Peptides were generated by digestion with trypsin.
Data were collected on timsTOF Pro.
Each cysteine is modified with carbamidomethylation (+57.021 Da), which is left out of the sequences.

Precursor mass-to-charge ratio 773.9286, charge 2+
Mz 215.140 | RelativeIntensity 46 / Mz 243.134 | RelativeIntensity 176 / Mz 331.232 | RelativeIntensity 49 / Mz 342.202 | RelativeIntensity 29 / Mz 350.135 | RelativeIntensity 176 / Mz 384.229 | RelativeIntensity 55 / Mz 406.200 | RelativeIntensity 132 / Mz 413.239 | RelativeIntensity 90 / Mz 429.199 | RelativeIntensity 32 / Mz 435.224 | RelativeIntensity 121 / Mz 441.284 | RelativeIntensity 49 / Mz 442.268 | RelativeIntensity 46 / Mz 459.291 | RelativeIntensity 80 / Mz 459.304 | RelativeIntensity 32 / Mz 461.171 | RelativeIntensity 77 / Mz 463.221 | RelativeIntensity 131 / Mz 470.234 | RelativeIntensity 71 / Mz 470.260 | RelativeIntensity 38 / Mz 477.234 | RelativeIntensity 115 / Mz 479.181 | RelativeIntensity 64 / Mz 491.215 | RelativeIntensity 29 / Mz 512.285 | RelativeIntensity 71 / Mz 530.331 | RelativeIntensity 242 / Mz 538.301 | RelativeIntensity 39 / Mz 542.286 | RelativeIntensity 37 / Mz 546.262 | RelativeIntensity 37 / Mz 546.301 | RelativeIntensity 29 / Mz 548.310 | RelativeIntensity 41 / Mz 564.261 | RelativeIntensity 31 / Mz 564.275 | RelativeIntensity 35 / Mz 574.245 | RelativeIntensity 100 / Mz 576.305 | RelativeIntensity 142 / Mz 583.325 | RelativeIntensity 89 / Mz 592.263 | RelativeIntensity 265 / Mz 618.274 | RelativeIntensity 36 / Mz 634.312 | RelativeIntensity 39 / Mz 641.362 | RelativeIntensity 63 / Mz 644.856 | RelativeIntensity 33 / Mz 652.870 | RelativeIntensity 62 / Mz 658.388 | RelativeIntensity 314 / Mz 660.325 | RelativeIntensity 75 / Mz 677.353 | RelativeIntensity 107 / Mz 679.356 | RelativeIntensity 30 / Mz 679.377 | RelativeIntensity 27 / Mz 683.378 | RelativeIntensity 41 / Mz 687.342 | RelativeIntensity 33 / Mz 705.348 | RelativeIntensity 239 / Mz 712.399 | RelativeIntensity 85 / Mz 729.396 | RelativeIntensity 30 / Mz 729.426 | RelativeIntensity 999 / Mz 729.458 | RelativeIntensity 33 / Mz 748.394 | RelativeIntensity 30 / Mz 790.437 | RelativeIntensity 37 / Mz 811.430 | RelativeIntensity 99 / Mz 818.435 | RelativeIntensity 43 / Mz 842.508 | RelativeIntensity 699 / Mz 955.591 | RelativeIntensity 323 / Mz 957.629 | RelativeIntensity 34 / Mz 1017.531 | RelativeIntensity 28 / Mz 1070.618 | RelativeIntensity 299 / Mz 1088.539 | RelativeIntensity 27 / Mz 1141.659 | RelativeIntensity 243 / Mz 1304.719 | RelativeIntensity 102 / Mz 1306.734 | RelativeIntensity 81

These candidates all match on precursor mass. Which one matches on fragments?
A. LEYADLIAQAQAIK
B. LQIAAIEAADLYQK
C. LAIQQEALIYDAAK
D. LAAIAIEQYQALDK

LEYADLIAQAQAIK (A). b and y ions with a match: 18 for A, 0 for B, 1 for C and 0 for D.

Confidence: high
Explained peaks: [(729.43, "y7"), (842.51, "y8"), (955.59, "y9"), (658.39, "y6"), (1070.62, "y10"), (592.26, "b5"), (1141.66, "y11"), (530.33, "y5"), (705.35, "b6"), (243.13, "b2"), (350.14, "internal-YAD"), (406.20, "b3"), (463.22, "internal-YADL"), (477.23, "b4"), (677.35, "a6"), (1304.72, "y12"), (574.25, "b5-H2O"), (413.24, "y8-NH3²⁺"), (712.40, "y7-NH3"), (459.29, "y4"), (479.18, "internal-EYAD"), (641.36, "y6-NH3"), (652.87, "y12²⁺"), (331.23, "y3"), (441.28, "y4-H2O"), (215.14, "a2"), (442.27, "y4-NH3"), (818.44, "b7"), (790.44, "a7"), (687.34, "b6-H2O"), (342.20, "internal-DLI"), (1017.53, "b9")]